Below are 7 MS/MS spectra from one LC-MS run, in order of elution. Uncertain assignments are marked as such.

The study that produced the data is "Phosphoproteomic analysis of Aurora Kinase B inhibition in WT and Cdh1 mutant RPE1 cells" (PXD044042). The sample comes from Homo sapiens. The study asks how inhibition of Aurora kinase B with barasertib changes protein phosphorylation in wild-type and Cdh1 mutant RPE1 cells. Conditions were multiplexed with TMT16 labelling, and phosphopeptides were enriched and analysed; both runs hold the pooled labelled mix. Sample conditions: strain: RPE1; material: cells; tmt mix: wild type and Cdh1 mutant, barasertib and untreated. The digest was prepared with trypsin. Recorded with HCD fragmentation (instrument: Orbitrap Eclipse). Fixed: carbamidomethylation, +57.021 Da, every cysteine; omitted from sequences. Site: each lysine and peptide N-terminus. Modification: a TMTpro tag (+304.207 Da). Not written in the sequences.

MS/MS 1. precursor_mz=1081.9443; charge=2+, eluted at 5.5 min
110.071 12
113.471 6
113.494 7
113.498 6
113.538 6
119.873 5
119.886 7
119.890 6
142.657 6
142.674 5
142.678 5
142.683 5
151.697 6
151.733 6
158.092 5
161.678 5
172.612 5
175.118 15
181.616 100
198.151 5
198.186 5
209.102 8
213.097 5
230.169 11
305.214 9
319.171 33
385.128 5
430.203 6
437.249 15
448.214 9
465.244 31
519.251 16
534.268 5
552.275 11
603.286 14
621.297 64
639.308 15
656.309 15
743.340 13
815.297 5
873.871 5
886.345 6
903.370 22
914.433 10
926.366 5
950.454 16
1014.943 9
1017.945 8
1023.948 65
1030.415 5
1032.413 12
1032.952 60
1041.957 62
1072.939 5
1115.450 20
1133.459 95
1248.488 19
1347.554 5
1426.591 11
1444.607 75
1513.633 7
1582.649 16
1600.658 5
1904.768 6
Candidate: CSS[+79.9663]PVDTECSHAEGSR - 99%
Calculated mass: 2161.8730 Da
Precursor mass error: +0.5 ppm
Cleavages seen: 14 of 15
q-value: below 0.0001
Assigned peaks:
Imm-H 110.071
y1-NH3 158.092
y1 175.118
int. HA 209.102
whole tag 305.214
y3 319.171
int. CSH 385.128
y4-H2O 430.203
a1 437.249
y4 448.214
b1 465.244
y5 519.251
b2-H2O 534.268
b2 552.275
b3-H3PO4 621.297
y6 656.309
y7 743.340
b13-H3PO4++ 873.871
y8-NH3 886.345
y8 903.370
b6 1030.415
y9 1032.413
precursor-H3PO4++ 1032.952
precursor-H2O++ 1072.939
y10-H2O 1115.450
y10 1133.459
y11 1248.488
y12 1347.554
y13-H2O 1426.591
y13 1444.607
y14-H3PO4 1513.633
y15-H3PO4 1600.658

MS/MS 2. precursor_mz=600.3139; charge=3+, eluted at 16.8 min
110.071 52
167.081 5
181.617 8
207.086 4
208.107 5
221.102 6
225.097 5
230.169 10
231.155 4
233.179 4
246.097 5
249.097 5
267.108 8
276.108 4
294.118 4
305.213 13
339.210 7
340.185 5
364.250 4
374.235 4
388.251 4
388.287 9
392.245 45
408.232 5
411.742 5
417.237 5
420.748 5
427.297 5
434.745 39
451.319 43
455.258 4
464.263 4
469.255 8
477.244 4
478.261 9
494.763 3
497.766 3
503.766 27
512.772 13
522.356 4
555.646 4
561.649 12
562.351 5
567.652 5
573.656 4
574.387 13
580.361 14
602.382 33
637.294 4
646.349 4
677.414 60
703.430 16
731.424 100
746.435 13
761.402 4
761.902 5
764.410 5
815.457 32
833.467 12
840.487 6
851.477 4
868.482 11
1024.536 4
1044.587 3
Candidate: SPLEHSS[+79.9663]PEK - 98%
Calculated mass: 1797.9159 Da
Precursor mass error: +2.2 ppm
Cleavages seen: 8 of 9
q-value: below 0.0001
Assigned peaks:
Imm-H 110.071
int. HS-H2O 207.086
int. HS 225.097
int. EH-H2O 249.097
int. EH 267.108
whole tag 305.213
y3++ 339.210
int. PLE 340.185
a1 364.250
b1 392.245
y5-H3PO4++ 417.237
b5++ 434.745
y1 451.319
b6-H2O++ 469.255
int. PLEH 477.244
b6++ 478.261
b7-H3PO4++ 512.772
y2-H2O 562.351
precursor-H3PO4+++ 567.652
a3 574.387
y2 580.361
b3 602.382
y3 677.414
a4 703.430
b4 731.424
y4-H3PO4 746.435
y5-H3PO4 833.467
a5 840.487
b5 868.482
b7-H3PO4 1024.536

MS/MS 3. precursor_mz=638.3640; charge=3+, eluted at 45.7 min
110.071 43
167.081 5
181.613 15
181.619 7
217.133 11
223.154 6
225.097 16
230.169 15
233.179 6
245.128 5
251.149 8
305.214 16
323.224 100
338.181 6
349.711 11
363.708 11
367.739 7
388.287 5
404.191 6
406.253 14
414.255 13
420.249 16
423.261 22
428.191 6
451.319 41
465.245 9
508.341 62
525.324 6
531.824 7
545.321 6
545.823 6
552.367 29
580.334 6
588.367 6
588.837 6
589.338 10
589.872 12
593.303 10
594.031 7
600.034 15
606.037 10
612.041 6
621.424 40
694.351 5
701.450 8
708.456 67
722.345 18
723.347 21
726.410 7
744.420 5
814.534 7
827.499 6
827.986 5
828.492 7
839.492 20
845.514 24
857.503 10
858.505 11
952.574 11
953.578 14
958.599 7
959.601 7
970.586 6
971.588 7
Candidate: SS[+79.9663]PSVLIHSLGK - 70%; SSPS[+79.9663]VLIHSLGK - 15%; S[+79.9663]SPSVLIHSLGK - 10%
Too few site-determining ions to place the modification firmly.
Assigned peaks for the first candidate:
Imm-H 110.071
whole tag 305.214
int. IHS 338.181
y5-H2O++ 414.255
y5++ 423.261
y1 451.319
y2 508.341
y3 621.424
y4 708.456
b5-H3PO4 744.420
y5-H2O 827.499
y5-NH3 828.492
y5 845.514
b6-H3PO4 857.503
b6-H3PO4 iso1 858.505
y6 958.599
y6 iso1 959.601
b7-H3PO4 970.586

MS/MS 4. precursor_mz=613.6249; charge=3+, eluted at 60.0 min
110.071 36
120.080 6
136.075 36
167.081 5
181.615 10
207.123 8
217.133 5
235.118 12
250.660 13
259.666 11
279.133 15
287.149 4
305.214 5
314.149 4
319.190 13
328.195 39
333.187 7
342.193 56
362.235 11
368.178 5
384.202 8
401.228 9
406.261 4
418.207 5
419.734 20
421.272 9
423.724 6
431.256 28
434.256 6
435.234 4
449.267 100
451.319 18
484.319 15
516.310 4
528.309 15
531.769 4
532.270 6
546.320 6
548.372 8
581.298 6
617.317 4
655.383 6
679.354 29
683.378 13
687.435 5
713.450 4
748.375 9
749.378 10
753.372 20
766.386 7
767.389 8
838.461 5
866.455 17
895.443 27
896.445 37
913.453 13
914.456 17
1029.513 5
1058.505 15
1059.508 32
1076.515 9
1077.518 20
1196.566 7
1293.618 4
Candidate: GSPHYFS[+79.9663]PFRPY - 98%
Calculated mass: 1837.8514 Da
Precursor mass error: +0.8 ppm
Cleavages seen: 8 of 11
Assigned peaks:
Imm-H 110.071
Imm-F 120.080
Imm-Y 136.075
int. PH-CO 207.123
int. PH 235.118
y2 279.133
whole tag 305.214
b4-H2O++ 333.187
b4++ 342.193
b1 362.235
int. PFR 401.228
y3-NH3 418.207
a2 421.272
b5++ 423.724
b2-H2O 431.256
y3 435.234
b2 449.267
b3-H2O 528.309
b7-H3PO4++ 531.769
b3 546.320
a4 655.383
y5 679.354
b4 683.378
y6-H3PO4 748.375
y7-H3PO4 895.443
y8-H3PO4 1058.505

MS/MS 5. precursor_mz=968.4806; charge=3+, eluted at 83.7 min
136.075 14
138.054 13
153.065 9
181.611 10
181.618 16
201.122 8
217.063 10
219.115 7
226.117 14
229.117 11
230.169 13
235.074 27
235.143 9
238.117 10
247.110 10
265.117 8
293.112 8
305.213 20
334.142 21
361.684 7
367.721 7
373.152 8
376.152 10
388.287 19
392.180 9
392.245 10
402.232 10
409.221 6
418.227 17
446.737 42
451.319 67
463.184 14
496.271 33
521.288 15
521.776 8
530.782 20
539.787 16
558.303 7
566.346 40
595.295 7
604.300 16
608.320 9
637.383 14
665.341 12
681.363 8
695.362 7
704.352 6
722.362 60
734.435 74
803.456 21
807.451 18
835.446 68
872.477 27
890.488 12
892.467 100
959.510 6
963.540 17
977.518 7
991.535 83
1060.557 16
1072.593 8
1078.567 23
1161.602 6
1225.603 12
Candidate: SESGGLGVSM[+15.9949]VEYVLSSS[+79.9663]PADK - 98%
Calculated mass: 2902.4168 Da
Precursor mass error: +1.1 ppm
Cleavages seen: 14 of 21
Assigned peaks:
Imm-Y 136.075
int. LS 201.122
int. SM[+15.9949]-H2O 217.063
int. M[+15.9949]V-CO 219.115
int. VE 229.117
int. SM[+15.9949] 235.074
int. M[+15.9949]V 247.110
int. EY-CO 265.117
int. EY 293.112
whole tag 305.213
int. VSM[+15.9949] 334.142
y4++ 367.721
int. M[+15.9949]VE 376.152
int. VEY 392.180
b1 392.245
y5-H3PO4++ 402.232
y1 451.319
int. SM[+15.9949]VE 463.184
b2 521.288
y2 566.346
b3 608.320
y3 637.383
b4 665.341
b5-H2O 704.352
b5 722.362
y4 734.435
y5-H3PO4 803.456
a6 807.451
b6 835.446
y6-H3PO4 890.488
b7 892.467
a8 963.540
y7-H3PO4 977.518
b8 991.535
b9-H2O 1060.557
b9 1078.567
b10-CH4SO 1161.602
b10 1225.603

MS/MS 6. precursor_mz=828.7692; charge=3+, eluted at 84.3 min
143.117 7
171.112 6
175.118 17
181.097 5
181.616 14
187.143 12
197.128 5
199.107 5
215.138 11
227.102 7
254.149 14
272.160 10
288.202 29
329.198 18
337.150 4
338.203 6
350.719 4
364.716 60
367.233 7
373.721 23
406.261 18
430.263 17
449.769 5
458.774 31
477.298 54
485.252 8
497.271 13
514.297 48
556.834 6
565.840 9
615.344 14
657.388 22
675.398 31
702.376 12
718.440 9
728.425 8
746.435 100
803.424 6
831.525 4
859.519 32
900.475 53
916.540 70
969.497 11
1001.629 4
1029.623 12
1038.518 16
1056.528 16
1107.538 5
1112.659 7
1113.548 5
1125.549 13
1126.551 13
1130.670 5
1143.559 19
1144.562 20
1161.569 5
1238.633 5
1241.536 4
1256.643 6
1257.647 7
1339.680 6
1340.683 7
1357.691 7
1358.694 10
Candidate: TAPTALGITLSSS[+79.9663]PTSTPELR - 98%
Calculated mass: 2483.2845 Da
Precursor mass error: +0.5 ppm
Cleavages seen: 16 of 20
Assigned peaks:
int. LG-CO 143.117
int. LG 171.112
y1 175.118
int. PT-H2O 181.097
int. IT-CO 187.143
int. IT-H2O 197.128
int. PT 199.107
int. IT 215.138
int. PE 227.102
int. GIT-H2O 254.149
int. GIT 272.160
y2 288.202
b1 406.261
b2 477.298
y9-H3PO4++ 485.252
y4-NH3 497.271
y4 514.297
y5 615.344
b4-H2O 657.388
b4 675.398
y6 702.376
a5 718.440
b5-H2O 728.425
b5 746.435
y7 803.424
a6 831.525
b6 859.519
y8 900.475
b7 916.540
y9-H3PO4 969.497
a8 1001.629
b8 1029.623
y10-H3PO4 1056.528
b9-H2O 1112.659
b9 1130.670
y11-H3PO4 1143.559
y11-H3PO4 iso1 1144.562
y11 1241.536
y12-H3PO4 1256.643
y12-H3PO4 iso1 1257.647
y13-H3PO4 1357.691
y13-H3PO4 iso1 1358.694

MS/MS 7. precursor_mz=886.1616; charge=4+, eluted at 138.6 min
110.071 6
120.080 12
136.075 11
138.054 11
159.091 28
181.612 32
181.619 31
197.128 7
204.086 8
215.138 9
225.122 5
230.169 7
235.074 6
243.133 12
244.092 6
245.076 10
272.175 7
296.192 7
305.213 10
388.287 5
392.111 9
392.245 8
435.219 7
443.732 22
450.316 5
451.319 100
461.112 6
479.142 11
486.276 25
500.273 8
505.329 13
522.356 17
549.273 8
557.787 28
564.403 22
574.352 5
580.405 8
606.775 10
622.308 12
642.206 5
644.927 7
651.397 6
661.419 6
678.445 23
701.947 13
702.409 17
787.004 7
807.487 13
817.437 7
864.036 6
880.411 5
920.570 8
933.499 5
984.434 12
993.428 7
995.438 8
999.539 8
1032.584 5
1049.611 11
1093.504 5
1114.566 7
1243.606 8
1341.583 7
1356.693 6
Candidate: SIS[+79.9663]QDS[+79.9663]LDELSM[+15.9949]EDYWIELENIK - 98%
Calculated mass: 3540.6157 Da
Precursor mass error: +0.4 ppm
Cleavages seen: 8 of 22
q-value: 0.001
Assigned peaks:
Imm-Y 136.075
Imm-W 159.091
whole tag 305.213
int. M[+15.9949]ED 392.111
b1 392.245
y1 451.319
int. SM[+15.9949]ED 479.142
b2 505.329
y2 564.403
b3-H3PO4 574.352
y3-NH3 661.419
y3 678.445
b4-H3PO4 702.409
y4 807.487
b5-H3PO4 817.437
y5 920.570
b6-H3PO4 984.434
y6-NH3 1032.584
y6 1049.611
b9-H3PO4 1341.583